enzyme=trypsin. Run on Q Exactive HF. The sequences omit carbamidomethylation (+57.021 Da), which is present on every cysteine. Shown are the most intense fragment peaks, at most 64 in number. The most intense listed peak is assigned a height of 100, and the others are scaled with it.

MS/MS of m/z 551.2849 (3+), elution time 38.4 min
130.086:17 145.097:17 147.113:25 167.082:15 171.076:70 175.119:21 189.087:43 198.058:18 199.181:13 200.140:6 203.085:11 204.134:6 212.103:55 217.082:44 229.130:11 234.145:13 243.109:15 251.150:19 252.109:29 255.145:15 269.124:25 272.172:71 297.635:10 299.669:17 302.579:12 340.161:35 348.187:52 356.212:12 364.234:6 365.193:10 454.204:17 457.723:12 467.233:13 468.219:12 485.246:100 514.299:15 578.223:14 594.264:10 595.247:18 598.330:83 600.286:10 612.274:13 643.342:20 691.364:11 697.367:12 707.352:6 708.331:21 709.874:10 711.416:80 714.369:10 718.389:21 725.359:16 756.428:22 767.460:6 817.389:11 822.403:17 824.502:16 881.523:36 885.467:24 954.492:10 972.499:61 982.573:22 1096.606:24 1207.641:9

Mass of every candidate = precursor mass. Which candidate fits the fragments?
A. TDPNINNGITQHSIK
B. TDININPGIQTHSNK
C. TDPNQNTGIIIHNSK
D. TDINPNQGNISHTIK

C. Count of matched b and y ions: 3 for A, 5 for B, 14 for C and 3 for D.

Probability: 0.99
Peak identities: 147.113 (y1), 234.145 (y2), 348.187 (y3), 485.246 (y4), 598.330 (y5), 299.669 (y5^2), 711.416 (y6), 356.212 (y6^2), 824.502 (y7), 881.523 (y8), 982.573 (y9), 1096.606 (y10), 718.389 (y13^2), 217.082 (b2), 130.086 (y1-NH3), 467.233 (y4-H2O), 468.219 (y4-NH3), 1207.641 (y11-NH3), 709.874 (y13-NH3^2), 189.087 (a2), 212.103 (internal PN), 243.109 (internal NQ), 251.150 (internal IH), 252.109 (internal HN), 340.161 (internal PNQ), 364.234 (internal IIH), 365.193 (internal IHN), 454.204 (internal PNQN), 612.274 (internal PNQNTG)